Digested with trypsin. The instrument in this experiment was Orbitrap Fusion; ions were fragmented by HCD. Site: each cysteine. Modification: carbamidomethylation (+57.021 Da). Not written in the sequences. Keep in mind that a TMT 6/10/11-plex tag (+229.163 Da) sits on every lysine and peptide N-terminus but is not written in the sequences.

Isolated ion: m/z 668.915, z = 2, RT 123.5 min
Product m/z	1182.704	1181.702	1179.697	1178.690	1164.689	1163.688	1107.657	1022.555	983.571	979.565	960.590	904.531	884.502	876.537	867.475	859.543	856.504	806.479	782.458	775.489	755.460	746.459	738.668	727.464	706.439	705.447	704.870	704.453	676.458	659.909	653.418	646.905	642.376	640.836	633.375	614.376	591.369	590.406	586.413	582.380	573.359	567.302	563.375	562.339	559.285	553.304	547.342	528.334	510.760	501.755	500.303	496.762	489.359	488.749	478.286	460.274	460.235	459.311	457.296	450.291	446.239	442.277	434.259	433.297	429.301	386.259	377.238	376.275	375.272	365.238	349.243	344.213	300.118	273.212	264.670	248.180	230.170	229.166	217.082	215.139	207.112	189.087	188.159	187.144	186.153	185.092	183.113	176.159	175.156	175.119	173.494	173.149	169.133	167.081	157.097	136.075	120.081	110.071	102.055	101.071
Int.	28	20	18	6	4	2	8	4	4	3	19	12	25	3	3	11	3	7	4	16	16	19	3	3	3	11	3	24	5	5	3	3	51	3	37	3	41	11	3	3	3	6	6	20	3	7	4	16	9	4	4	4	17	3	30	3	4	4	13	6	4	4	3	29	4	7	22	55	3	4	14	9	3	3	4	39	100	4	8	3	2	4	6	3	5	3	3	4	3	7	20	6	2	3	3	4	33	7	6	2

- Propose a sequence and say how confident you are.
  FTLIAEGK, 0.99

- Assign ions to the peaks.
  - tag ion, 230.170
- y1, 376.275
- b3, 591.369
- y4, 633.375
- imm F, 120.081
- b2, 478.286
- y2, 433.297
- b4, 704.453
- b1, 377.238
- y3, 562.339
- y5, 746.459
- y7, 960.590
- b5, 775.489
- a1, 349.243
- b6, 904.531
- y6, 859.543
- imm E, 102.055
- a2, 450.291
- a3, 563.375
- a4, 676.458
- prec-18^2, 659.909
- a6, 876.537
- b3-18, 573.359
- b2-18, 460.274

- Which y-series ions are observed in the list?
  y1, y2, y3, y4, y5, y6 and y7.

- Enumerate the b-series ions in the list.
  b1, b2, b3, b4, b5 and b6.